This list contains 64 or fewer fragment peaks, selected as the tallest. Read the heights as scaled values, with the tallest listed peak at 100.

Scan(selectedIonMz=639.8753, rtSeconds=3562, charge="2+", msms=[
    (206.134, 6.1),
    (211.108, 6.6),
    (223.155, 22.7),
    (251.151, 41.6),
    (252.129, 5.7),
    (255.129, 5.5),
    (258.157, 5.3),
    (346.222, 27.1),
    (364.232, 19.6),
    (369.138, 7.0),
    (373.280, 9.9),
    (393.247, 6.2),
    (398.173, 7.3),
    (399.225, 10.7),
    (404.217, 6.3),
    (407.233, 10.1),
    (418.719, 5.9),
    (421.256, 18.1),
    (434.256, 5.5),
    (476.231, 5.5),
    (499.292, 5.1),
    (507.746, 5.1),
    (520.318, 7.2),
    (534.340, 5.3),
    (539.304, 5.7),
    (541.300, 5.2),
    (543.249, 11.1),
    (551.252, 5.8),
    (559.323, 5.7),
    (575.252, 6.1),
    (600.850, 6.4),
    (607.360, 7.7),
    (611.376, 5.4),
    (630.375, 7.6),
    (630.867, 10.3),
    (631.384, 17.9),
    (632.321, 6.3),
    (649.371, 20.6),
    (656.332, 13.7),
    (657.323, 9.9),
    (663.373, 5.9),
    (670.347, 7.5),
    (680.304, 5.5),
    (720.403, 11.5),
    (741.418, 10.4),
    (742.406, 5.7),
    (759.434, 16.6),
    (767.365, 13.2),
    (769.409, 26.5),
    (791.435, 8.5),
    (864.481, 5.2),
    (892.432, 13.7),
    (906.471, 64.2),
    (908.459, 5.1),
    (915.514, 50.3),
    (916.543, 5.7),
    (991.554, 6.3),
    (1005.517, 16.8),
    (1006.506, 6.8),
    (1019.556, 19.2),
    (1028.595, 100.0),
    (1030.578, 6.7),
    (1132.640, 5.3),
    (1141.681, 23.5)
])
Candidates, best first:
1) HLLGVEAADLLK, 0.50
2) HLLGVEAADLIK, 0.50
The sequence fits with Ile and with Leu.
Labelled peaks for the first candidate:
223.155	a_2
251.151	b_2
346.222	b_3-H2O
364.232	b_3
373.280	y_3
399.225	int(LGVE)
421.256	b_4
520.318	b_5
630.375	y_6
630.867	parent-H2O++
649.371	b_6
720.403	b_7
741.418	y_7-H2O
742.406	y_7-NH3
759.434	y_7
791.435	b_8
906.471	b_9
915.514	y_9
991.554	a_10
1019.556	b_10
1028.595	y_10
1132.640	b_11
1141.681	y_11

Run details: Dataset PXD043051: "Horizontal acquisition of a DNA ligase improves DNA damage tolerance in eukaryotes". Sample source (organism): Adineta vaga. Sample conditions: material: whole animal soluble protein extract. Digested with trypsin. Spectrometer: timsTOF Pro.